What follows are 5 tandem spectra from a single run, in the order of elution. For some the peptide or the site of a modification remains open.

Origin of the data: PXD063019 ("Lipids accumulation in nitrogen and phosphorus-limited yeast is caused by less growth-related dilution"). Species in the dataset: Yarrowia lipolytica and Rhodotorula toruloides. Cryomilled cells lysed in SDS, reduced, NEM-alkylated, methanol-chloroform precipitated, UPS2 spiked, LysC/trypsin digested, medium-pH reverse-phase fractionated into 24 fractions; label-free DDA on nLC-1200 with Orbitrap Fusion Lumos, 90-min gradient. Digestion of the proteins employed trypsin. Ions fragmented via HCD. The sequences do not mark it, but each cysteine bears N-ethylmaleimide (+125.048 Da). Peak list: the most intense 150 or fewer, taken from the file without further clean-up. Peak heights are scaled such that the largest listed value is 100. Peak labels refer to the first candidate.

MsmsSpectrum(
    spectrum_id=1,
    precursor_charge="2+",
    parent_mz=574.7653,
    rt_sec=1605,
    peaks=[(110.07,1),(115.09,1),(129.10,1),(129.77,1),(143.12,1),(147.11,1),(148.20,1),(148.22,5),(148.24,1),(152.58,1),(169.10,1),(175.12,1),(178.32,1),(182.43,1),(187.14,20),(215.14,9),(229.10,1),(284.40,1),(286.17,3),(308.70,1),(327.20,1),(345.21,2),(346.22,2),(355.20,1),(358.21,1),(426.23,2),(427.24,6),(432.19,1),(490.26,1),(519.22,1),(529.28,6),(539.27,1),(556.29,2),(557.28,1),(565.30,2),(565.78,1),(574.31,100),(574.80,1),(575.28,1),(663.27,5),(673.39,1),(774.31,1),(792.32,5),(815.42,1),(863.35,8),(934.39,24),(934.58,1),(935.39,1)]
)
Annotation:
147.11 y1 +K
432.19 y3 +GC
519.22 y4 +S
663.27 y6 +GS
792.32 y7 +E
863.35 y8 +A
934.39 y9 +A
215.14 b2 +TL
286.17 b3 +A
129.10 y1-H2O
774.31 y7-H2O
187.14 a2
935.39 y9 iso1
Leading candidate: TLAAEGSSGCK
ID confidence: 0.99
Modified residues: only the fixed ones | From protein: BY PROTMAP: gi|472588453|gb|EMS25925.1| protein tyrosine phosphatase [Rhodosporidium toruloides NP11] gi|647396245|emb|CDR38269.1| RHTO0S03e07206g1_1 [Rhodosporidium toruloides] (FGENESH: predicted gene_1.569, A0A0K3C7A3) | Organism: Rhodotorula toruloides

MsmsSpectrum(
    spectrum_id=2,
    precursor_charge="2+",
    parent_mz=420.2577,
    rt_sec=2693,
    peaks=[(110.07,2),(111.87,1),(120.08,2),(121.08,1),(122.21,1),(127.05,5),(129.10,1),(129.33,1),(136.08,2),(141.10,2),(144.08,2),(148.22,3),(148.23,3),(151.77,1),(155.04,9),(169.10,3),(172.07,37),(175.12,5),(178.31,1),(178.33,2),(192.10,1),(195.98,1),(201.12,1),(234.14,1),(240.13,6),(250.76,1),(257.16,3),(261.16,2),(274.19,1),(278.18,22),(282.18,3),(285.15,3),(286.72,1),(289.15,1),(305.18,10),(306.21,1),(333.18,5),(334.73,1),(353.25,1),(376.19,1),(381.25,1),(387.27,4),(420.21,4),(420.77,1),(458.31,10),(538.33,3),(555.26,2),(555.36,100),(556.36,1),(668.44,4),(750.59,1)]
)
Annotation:
175.12 y1 +R
274.19 y2 +V
387.27 y3 +L
458.31 y4 +A
555.36 y5 +P
278.18 y5++
668.44 y6 +I
334.73 y6++
172.07 b2 +GN
285.15 b3 +I
538.33 y5-NH3
155.04 b2-NH3
144.08 a2
257.16 a3
141.10 int PA-CO
169.10 int PA
282.18 int IPA
381.25 int PALV
556.36 y5 iso1
Leading candidate: GNIPALVR
ID confidence: 0.99
Modified residues: none

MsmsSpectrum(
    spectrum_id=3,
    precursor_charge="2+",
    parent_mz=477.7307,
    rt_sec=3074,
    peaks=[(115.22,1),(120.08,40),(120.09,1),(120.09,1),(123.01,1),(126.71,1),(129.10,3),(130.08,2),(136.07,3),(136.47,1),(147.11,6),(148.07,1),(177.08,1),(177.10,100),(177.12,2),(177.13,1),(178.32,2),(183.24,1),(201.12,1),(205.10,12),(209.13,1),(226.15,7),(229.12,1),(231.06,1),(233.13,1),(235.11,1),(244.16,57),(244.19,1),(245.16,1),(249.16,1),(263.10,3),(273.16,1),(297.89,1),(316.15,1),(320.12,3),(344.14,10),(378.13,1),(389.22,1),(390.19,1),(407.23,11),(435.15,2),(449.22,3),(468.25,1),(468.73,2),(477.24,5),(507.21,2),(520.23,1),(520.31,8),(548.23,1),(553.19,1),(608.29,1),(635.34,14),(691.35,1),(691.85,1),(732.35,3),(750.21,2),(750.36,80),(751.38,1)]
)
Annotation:
147.11 y1 +K
244.16 y2 +P
407.23 y3 +Y
520.31 y4 +L
635.34 y5 +D
750.36 y6 +D
449.22 y7++ +F
205.10 b2 +GF
320.12 b3 +D
435.15 b4 +D
548.23 b5 +L
129.10 y1-H2O
130.08 y1-NH3
226.15 y2-H2O
389.22 y3-H2O
732.35 y6-H2O
177.10 a2
520.23 a5
468.73 precursor-H2O++
201.12 int DL-CO
229.12 int DL
231.06 int DD
263.10 int FD
344.14 int DDL
378.13 int FDD
507.21 int DDLY
120.08 immonium F
136.07 immonium Y
245.16 y2 iso1
Leading candidate: GFDDLYPK
ID confidence: 0.99
Modified residues: none

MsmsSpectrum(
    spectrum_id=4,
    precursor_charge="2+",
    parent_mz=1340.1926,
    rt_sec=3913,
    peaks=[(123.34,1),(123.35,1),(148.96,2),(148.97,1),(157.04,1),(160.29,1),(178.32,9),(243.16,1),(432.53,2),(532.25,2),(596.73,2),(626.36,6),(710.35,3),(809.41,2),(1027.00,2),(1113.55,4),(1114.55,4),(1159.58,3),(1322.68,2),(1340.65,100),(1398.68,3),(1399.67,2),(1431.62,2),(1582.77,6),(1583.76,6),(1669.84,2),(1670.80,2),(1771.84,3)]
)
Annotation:
626.36 y6
1113.55 y11
1398.68 y14 +PST
1582.77 y16 +PS
1114.55 y11 iso1
1399.67 y14 iso1
1583.76 y16 iso1
Leading candidate: ILLSNSPLATSPSPSTPSDSTPPVSAR
ID confidence: 0.60

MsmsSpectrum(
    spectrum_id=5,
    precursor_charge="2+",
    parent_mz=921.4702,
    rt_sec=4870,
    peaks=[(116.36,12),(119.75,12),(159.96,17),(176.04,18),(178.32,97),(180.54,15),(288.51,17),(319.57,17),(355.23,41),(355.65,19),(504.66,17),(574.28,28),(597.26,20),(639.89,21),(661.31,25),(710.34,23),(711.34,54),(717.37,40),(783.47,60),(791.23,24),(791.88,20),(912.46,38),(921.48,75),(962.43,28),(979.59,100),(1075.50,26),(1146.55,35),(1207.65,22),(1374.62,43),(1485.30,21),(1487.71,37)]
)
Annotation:
574.28 y5
661.31 y6 +S
962.43 y9 +DSV
1075.50 y10 +I
1146.55 y11 +A
1374.62 y12 +C
1487.71 y13 +L
355.23 b3 +QLL
791.88 y14-H2O++
912.46 precursor-H2O++
Leading candidate: QLLLCAIDSVSPNSEK
ID confidence: 0.90
Modified residues: only the fixed ones